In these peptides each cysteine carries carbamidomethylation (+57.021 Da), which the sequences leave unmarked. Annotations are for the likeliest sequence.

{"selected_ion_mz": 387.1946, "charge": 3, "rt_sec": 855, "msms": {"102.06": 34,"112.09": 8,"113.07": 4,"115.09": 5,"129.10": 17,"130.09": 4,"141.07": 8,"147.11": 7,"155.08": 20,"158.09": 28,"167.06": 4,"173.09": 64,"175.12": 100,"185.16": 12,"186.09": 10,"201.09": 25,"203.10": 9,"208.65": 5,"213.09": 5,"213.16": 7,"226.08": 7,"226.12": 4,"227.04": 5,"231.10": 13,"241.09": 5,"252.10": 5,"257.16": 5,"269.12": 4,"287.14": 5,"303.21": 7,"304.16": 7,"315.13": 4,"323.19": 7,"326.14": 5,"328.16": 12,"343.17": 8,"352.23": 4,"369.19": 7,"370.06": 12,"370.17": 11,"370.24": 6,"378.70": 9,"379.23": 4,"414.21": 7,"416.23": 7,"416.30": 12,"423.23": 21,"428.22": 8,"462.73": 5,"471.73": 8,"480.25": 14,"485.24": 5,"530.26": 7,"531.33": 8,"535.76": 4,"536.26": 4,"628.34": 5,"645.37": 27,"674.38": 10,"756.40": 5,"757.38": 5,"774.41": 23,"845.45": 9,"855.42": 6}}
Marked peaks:
175.12	y1 +R
303.21	y2 +K
416.30	y3 +L
208.65	y3^2
531.33	y4 +D
645.37	y5 +N
323.19	y5^2
774.41	y6 +E
845.45	y7 +A
423.23	y7^2
480.25	y8^2 +N
201.09	b2 +AE
315.13	b3 +N
158.09	y1-NH3
257.16	y4-H2O^2
628.34	y5-NH3
756.40	y6-H2O
757.38	y6-NH3
378.70	y6-H2O^2
471.73	y8-NH3^2
535.76	y9-H2O^2
536.26	y9-NH3^2
173.09	a2
287.14	a3
186.09	internal NA
102.06	imm(E)
112.09	imm(R-NH3)
Best match: AENAENDLKR (firm)
Calculated mass: 1158.5629 Da; Precursor error: -0.8 ppm; Intensity explained: 62%; Backbone bonds with an ion: 8 of 9; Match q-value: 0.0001; From protein: Uncharacterized protein (AXG93_1478s1080, A0A176VNK7); Location: 105-114; Organism: Marchantia polymorpha; Precursor neutral mass: 1158.562 Da; Order taken from the database: A1-E2

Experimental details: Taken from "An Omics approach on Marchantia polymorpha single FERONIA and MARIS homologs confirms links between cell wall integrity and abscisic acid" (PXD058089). Source organism: Marchantia polymorpha. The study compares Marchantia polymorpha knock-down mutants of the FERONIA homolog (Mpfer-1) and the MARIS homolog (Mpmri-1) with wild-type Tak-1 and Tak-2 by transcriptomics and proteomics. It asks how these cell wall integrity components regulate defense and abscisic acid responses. Protease for the digest: trypsin. MS/MS on Q Exactive Plus, fragmentation by HCD.